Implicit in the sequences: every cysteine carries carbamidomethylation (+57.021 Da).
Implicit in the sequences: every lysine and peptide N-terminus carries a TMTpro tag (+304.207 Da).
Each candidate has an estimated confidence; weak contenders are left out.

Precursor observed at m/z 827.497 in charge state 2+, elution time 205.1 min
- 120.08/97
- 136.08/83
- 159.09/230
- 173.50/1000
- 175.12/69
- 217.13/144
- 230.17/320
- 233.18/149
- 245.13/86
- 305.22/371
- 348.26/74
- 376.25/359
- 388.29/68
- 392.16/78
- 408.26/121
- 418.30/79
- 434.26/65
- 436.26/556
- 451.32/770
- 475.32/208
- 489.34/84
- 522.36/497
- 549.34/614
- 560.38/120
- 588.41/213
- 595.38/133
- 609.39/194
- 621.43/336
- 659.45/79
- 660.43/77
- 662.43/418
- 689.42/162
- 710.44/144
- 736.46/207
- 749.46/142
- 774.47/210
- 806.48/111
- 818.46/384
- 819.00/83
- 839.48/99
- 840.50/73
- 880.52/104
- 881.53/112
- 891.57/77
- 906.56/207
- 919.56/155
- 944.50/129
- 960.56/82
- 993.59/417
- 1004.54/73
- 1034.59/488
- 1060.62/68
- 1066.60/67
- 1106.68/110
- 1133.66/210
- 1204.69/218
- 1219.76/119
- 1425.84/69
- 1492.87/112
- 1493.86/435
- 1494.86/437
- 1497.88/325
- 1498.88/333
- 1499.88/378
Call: AVLADWVSGK (confident)
Modified residues: only the fixed ones | Chemical formula: C64[13C]14H126N14[15N]4O20 | Monoisotopic mass: 1652.9747 Da | From protein: Guanine nucleotide-binding protein-like 3-like protein (Gnl3l, Q6PGG6) | Species: Mus musculus
Fragment annotation: 451.32: y1, 305.22: tag ion, 376.25: b1, 159.09: W immonium, 588.41: b3, 774.47: b5, 475.32: b2, 595.38: y3, 881.53: y5 M+1, 880.52: y5, 960.56: b6, 659.45: b4, 348.26: a1, 1066.60: y7

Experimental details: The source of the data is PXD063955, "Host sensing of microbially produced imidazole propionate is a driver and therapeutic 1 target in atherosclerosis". Derived from Mus musculus. The proteins had been digested by trypsin. Data were collected with HCD fragmentation on Orbitrap Fusion.